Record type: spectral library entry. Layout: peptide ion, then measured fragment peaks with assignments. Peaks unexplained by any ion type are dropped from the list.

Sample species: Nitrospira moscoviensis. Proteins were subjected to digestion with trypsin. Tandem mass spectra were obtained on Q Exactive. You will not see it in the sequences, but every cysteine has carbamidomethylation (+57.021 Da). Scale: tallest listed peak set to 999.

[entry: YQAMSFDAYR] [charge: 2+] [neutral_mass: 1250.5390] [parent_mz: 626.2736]
    peak_mz  norm. int.  annotation
    101.071          35  immonium Q
    104.053          35  immonium M
    120.080          43  immonium F
    136.075         999  immonium Y
    158.091          22      y1-NH3
    175.118         140          y1
    200.102          25 internal QA
    275.101         113      b2-NH3
    292.127         260          b2
    321.154          36      y2-NH3
    350.132          42 internal SFD
    363.164          95          b3
    409.217         214          y3
    421.167          24 internal SFDA
    524.244          43          y4
    535.732          29    y9-H2O++
    671.310          47          y5
    758.340         164          y6
    889.379         125          y7
    960.418         345          y8
   1071.446          48      y9-NH3
Confidence: firm

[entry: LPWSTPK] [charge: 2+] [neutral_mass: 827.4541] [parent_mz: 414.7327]
    peak_mz  norm. int.  annotation
     70.066         999  immonium P
     84.081         282 immonium K-NH3
     86.097         663 immonium L/I
    101.107          27  immonium K
    129.102         273      y1-H2O
    130.086          63      y1-NH3
    147.112         136          y1
    159.091          73  immonium W
    183.148          93          a2
    211.143          43          b2
    226.154          72      y2-H2O
    244.164         280          y2
    256.143         105 internal PW-CO
    284.138         100 internal PW
    301.151          33    y5-NH3++
    345.211          53          y3
    358.190         442        y6++
    432.243         106          y4
    472.217          41 internal PWST
    618.321         159          y5
    715.372          49          y6
Confidence: firm

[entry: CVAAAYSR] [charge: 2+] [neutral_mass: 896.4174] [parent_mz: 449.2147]
    peak_mz  norm. int.  annotation
     72.081         196  immonium V
    112.086         101 immonium R-NH3
    133.042         329          a1
    136.075          87  immonium Y
    175.118         288          y1
    214.118          99 internal AAA
    232.110         999          a2
    260.105         184          b2
    408.190          72      y3-NH3
    496.247         122          y4
    567.287         144          y5
    638.322         464          y6
Confidence: firm